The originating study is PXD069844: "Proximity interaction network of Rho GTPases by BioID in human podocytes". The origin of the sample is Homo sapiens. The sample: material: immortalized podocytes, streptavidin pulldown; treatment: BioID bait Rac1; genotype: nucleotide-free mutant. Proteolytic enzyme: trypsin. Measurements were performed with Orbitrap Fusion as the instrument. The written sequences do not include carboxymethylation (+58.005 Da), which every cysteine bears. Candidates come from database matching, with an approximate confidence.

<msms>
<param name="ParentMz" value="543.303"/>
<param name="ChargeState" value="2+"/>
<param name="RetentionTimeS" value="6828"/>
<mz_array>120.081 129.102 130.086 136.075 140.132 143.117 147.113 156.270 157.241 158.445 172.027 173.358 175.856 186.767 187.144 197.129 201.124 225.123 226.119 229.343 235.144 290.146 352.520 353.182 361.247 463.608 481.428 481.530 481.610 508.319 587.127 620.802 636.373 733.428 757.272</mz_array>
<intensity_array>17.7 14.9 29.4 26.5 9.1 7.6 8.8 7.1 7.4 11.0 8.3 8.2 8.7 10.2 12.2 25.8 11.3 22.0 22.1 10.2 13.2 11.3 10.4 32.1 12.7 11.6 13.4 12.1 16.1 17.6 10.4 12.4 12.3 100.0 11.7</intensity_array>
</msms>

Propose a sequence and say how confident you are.
[-17.0265]-QLQPQFTLK (confidence 99%)

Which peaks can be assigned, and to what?
120.081  F immonium
129.102  y1-H2O
130.086  y1-NH3
147.113  y1
197.129  a2
225.123  b2
226.119  int(QP)
353.182  b3
361.247  y3
508.319  y4
636.373  y5
733.428  y6

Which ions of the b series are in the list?
b2 and b3.